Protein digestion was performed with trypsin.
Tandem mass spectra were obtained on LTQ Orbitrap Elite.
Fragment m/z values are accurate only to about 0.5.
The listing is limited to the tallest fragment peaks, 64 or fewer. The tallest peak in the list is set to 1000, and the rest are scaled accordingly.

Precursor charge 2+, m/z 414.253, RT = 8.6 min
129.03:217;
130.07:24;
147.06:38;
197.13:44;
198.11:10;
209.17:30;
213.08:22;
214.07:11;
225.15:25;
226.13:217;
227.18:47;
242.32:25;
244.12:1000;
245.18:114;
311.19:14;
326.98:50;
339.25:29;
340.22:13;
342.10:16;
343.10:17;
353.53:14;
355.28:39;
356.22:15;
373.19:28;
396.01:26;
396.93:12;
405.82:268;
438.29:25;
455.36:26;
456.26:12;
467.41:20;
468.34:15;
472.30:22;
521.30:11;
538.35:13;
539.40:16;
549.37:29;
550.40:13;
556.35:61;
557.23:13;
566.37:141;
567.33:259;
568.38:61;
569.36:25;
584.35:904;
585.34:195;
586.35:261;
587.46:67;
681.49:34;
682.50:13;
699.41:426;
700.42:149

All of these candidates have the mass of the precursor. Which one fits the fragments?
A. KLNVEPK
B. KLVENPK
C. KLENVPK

A, that is, KLNVEPK.

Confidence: secure, 99%
What each peak is:
147.06 y1
244.12 y2
373.19 y3
472.30 y4
586.35 y5
699.41 y6
242.32 b2
455.36 b4
584.35 b5
129.03 y1-18
226.13 y2-18
355.28 y3-18
225.15 b2-17
339.25 b3-17
438.29 b4-17
566.37 b5-18
567.33 b5-17
556.35 a5
585.34 b5 iso1
587.46 y5 iso1
700.42 y6 iso1